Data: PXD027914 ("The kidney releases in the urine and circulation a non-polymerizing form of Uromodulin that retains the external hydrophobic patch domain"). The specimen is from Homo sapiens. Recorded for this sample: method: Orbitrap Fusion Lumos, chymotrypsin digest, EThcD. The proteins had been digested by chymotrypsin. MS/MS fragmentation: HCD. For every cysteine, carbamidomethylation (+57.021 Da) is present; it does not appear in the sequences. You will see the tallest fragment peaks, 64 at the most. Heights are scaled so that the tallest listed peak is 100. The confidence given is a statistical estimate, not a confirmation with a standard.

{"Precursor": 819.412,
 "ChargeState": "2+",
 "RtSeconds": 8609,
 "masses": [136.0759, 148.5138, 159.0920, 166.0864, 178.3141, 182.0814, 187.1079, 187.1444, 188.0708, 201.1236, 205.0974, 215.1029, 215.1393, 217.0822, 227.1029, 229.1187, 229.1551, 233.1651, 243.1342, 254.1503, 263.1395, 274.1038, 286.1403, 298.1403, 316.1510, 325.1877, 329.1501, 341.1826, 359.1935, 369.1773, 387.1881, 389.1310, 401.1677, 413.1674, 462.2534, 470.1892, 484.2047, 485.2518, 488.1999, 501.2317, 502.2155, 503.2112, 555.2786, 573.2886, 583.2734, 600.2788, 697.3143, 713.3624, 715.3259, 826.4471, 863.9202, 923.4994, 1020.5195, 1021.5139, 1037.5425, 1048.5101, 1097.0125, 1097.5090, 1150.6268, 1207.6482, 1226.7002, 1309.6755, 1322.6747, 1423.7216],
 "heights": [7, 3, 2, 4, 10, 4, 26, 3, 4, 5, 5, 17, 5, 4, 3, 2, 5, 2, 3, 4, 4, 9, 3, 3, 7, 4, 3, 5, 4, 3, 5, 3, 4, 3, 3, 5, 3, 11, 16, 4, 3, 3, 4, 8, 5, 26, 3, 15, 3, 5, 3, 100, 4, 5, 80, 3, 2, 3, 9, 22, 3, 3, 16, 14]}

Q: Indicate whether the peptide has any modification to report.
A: No, none to report.

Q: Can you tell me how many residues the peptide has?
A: Residue count: 14.

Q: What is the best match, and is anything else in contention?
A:
* DVTDGINPLIDRYF (near certain, 99%)

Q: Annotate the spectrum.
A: Imm-Y at 136.08, y1 at 166.09, a2 at 187.11, int VT at 201.12, b2 at 215.10, int TD at 217.08, int ID at 229.12, int TDG at 274.10, int DGI at 286.14, b3-18 at 298.14, b3 at 316.15, int INP at 325.19, y2 at 329.15, int TDGI at 387.19, b4-18 at 413.17, y7(2+) at 462.25, b5-18 at 470.19, y3 at 485.25, b5 at 488.20, b6-18 at 583.27, y4 at 600.28, b7-18 at 697.31, y5 at 713.36, b7 at 715.33, y6 at 826.45, y7 at 923.50, b10-17 at 1021.51, y8 at 1037.54, y9 at 1150.63, y10 at 1207.65, b12 at 1309.68, y11 at 1322.67, y12 at 1423.72

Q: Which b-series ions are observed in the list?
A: b2, b3, b5, b7 and b12.

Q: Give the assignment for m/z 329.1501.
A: The ion at m/z 329.1501 is y2, corresponding to the last 2 residues (YF), charge 1+.

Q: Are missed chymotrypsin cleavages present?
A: After L9 and Y13; 2 in total.

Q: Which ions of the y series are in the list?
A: y1, y2, y3, y4, y5, y6, y7, y8, y9, y10, y11 and y12.